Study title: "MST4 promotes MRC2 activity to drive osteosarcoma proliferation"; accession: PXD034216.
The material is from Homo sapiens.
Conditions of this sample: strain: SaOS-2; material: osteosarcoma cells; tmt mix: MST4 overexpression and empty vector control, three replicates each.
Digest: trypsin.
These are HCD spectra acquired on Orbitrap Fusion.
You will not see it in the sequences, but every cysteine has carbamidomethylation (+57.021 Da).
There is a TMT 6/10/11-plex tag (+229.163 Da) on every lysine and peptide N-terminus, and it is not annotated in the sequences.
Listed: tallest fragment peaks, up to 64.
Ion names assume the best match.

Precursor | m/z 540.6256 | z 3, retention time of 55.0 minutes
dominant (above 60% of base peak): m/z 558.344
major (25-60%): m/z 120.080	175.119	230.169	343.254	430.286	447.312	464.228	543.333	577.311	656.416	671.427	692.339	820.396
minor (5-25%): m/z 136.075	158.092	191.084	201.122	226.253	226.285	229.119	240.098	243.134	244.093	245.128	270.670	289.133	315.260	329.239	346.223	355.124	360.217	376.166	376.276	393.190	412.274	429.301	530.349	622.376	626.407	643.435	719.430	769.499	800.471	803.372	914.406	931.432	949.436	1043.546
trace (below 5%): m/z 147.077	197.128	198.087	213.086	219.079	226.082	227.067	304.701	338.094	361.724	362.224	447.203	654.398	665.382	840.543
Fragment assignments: y1 (175.119), y3 (393.190), y4 (464.228), y5 (577.311), y6 (692.339), y7 (820.396), y8 (949.436), b1 (343.254), b2 (430.286), b3 (558.344), b4 (671.427), b5 (800.471), b7 (1043.546), y1-NH3 (158.092), y2-NH3 (289.133), y3-NH3 (376.166), y4-NH3 (447.203), y7-NH3 (803.372), y8-H2O (931.432), b2-H2O (412.274), b4-NH3 (654.398), a1 (315.260), a3 (530.349), a4 (643.435), internal-SM-CO (191.084), internal-DL-CO (201.122), internal-SM (219.079), internal-DL (229.119), internal-LE (243.134), internal-QD (244.093), whole tag (230.169)
Best match: ISQLEQDLASMR (0.99)
Chemical formula: C65[13C]4H119N18[15N]O23S | Calculated monoisotopic mass: 1618.8551 Da | Precursor error: -0.1 ppm | Cleavages seen: 10 of 11 | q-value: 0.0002 | Protein's organism: Homo sapiens | Precursor neutral mass: 1618.855 Da